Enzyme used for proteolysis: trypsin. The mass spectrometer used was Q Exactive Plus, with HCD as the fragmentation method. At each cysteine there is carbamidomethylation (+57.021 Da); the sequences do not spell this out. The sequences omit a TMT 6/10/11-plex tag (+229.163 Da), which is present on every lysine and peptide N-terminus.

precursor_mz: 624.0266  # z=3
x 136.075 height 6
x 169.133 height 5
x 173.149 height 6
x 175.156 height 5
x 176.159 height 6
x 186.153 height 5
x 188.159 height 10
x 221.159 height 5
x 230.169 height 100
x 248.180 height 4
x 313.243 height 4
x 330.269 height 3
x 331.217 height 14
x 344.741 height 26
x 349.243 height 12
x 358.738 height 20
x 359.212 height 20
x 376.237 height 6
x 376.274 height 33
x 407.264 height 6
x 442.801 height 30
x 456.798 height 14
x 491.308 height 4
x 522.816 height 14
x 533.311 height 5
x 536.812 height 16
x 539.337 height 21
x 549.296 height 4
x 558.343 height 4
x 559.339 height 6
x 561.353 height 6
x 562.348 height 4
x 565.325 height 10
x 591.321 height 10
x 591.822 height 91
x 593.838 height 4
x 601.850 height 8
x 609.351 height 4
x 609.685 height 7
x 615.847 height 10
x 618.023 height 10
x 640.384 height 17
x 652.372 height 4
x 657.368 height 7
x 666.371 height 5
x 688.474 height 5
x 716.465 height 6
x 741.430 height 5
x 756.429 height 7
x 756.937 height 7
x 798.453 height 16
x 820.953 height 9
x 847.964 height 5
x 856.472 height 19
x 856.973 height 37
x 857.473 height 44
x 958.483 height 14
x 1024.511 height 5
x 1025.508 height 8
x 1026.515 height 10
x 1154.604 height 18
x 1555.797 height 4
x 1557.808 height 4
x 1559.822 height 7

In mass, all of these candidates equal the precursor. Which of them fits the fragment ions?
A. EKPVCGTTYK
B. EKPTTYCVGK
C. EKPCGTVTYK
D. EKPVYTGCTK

A. Matched b and y ions by option: 17 for A, 7 for B, 11 for C and 9 for D.

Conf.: near certain
Peak identities: {"y1": 376.27, "y2": 539.34, "y3": 640.38, "y4": 741.43, "y5": 798.45, "y6": 958.48, "y8": 1154.60, "y9^2": 756.43, "b1": 359.21, "b2": 716.47, "b2^2": 358.74, "b3^2": 407.26, "b4^2": 456.80, "b5^2": 536.81, "b6^2": 565.33, "b7^2": 615.85, "b8^2": 666.37, "b8-18^2": 657.37, "a1": 331.22, "a2": 688.47, "p-18^3": 618.02, "immonium Y": 136.08, "whole tag": 230.17, "y9^2 isotope": 756.94}